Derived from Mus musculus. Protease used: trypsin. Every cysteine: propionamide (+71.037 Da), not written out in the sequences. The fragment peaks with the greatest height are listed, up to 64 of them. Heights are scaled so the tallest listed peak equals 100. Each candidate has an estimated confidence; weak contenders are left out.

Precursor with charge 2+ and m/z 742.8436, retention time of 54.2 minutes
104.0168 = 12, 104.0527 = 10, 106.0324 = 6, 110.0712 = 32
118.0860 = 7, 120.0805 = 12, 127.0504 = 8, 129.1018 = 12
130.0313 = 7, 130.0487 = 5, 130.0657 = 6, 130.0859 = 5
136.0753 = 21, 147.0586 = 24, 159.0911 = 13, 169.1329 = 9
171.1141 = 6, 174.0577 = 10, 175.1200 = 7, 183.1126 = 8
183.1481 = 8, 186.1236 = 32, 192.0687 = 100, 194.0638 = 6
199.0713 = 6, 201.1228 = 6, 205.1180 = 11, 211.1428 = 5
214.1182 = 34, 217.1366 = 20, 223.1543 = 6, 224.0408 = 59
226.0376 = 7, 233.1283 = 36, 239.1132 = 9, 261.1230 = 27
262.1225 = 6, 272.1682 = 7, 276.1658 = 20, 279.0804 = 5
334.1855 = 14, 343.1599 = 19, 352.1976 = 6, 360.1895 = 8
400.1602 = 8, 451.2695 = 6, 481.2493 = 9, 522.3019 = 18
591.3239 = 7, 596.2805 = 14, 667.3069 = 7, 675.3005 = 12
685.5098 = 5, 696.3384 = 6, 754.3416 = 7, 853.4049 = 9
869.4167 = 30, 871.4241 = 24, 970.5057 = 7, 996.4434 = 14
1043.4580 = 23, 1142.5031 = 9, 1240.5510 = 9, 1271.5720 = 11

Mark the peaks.
120.08 -> imm. F; 175.12 -> y1; 186.12 -> a2; 214.12 -> b2; 276.17 -> y2; 343.16 -> b3; 869.42 -> y7; 1043.46 -> y8; 1271.57 -> y10

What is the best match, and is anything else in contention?
NVEVCPFSFDTR
Assignment confidence: near certain, 99%
Lower-ranked matches: nothing close

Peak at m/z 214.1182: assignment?
The ion b2 gives the peak at m/z 214.1182; it corresponds to the first 2 residues (NV), charge 1+.

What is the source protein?
Targeting protein for Xklp2 (Tpx2, A2APB8), residues 531 to 542.

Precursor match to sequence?
The calculated m/z comes out at 742.8456, for an error of -2.6 ppm.

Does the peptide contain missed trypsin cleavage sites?
No missed sites.